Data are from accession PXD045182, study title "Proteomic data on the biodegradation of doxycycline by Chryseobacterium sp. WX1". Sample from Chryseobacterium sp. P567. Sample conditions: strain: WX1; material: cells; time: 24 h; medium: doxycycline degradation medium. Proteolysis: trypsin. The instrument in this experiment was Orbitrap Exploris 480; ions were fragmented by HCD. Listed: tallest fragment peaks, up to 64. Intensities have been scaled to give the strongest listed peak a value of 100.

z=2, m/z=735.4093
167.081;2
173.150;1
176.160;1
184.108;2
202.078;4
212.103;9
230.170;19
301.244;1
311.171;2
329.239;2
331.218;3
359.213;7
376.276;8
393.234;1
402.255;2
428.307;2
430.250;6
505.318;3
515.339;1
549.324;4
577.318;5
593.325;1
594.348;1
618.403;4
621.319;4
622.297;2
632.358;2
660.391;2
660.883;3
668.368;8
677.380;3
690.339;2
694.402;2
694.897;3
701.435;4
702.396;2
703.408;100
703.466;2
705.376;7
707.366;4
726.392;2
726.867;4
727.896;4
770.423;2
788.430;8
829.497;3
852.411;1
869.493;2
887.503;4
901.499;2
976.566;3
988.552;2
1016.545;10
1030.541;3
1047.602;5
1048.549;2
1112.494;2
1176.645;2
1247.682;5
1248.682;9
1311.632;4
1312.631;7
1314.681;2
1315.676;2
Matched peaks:
y1	376.276
y2	505.318
y3	618.403
b1	359.213
b2	430.250
b3	577.318
b4	705.376
b5	852.411
y4-CH4SO	701.435
y5-CH4SO	829.497
y6-CH4SO	976.566
y7-CH4SO	1047.602
b6-CH4SO	901.499
b7-CH4SO	1030.541
a1	331.218
a2	402.255
a3	549.324
a4	677.380
precursor-CH4SO 2+	703.408
whole tag	230.170
Best candidate: [TMT6plex]-EAFQM[Oxidation]LEK[TMT6plex]
Posterior probability: 99%
Modified residues: a TMT 6/10/11-plex tag on the N-terminus, oxidation on M5 and a TMT 6/10/11-plex tag on K8; Formula: C60[13C]8H110N12[15N]2O19S; Theoretical neutral mass: 1468.8001 Da; Precursor mass error: +2.7 ppm; Intensity explained: 58%; Backbone bonds with an ion: 7 of 7; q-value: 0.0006; Order taken from the database: none